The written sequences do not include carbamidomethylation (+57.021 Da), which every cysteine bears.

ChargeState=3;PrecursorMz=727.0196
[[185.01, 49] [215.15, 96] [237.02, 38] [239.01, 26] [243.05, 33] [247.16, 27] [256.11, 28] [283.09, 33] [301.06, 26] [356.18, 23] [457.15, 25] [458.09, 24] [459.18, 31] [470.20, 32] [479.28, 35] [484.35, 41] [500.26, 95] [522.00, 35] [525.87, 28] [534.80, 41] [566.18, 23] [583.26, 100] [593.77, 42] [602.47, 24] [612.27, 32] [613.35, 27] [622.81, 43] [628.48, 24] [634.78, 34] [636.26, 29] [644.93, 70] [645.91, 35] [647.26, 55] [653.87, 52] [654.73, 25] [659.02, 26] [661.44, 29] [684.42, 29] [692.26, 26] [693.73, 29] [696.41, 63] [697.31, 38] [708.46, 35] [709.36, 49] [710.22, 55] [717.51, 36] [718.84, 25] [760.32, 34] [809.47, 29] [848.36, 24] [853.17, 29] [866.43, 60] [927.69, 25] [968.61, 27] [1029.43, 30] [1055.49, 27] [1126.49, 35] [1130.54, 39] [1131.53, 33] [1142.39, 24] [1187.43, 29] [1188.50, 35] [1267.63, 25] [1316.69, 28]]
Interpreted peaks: {"y1": 185.01, "a2": 215.15, "b2": 243.05, "b3-H2O": 356.18, "y5": 500.26, "b5": 612.27, "y6": 647.26, "b11^2": 653.87, "b12^2": 710.22, "y7": 760.32, "b7": 848.36, "y15^2": 853.17}
Call: ELMTHHVHTYGLIM(ox)GGSNR(+10) (prob. 0.99)
Modifications: oxidation on M14 and a heavy SILAC label on R19
Calculated mass: 2178.0338 Da
Precursor error: +1.5 ppm
Intensity explained: 25%
Cleavages seen: 9 of 18
Protein match: ATP-dependent RNA helicase DDX18 (DDX18, Q9NVP1)
Position in protein: 273-291
Species: Homo sapiens
Residues the ladder does not order: E1-L2, M3-T4, H6-V7, H8-G11, G15-N18

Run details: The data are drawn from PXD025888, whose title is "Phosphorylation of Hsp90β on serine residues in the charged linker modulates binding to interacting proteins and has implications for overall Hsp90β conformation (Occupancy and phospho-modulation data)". The sample was sourced from Homo sapiens. Acquisition was done on Orbitrap Fusion. Fragments were measured at unit resolution, so match them within 0.5 m/z.